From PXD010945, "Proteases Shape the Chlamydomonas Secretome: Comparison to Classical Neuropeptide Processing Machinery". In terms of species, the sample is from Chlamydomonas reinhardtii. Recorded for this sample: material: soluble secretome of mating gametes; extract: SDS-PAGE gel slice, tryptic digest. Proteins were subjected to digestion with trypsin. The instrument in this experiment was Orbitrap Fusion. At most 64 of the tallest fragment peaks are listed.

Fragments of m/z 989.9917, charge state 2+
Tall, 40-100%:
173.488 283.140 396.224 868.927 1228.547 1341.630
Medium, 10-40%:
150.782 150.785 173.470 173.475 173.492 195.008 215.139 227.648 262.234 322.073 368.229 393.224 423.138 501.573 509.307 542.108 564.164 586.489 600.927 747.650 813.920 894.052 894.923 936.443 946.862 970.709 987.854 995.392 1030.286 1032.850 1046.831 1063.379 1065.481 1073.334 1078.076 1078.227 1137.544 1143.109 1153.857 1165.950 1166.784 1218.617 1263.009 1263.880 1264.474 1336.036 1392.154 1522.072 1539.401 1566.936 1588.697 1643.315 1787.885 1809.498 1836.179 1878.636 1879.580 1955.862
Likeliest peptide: EIPANIIYEDDEALAFR
Chance of being right: 90%
Modified residues: none; Elemental formula: C89H135N21O30; Error: +0.2 ppm; Intensity explained: 32%; Bond coverage: 6 of 16; From protein: Uncharacterized protein (CHLRE_06g273000v5, A8HVN9); Order not shown by the fragments: E1-I2, P3-I6, D10-L14, A15-R17
Marked peaks: a2 at 215.139 | int(PAN) at 283.140 | y3 at 393.224 | int(IPAN) at 396.224 | int(PANII) at 509.307 | y15++ at 868.927 | y8 at 936.443 | y9 at 1065.481 | y10 at 1228.547 | y11 at 1341.630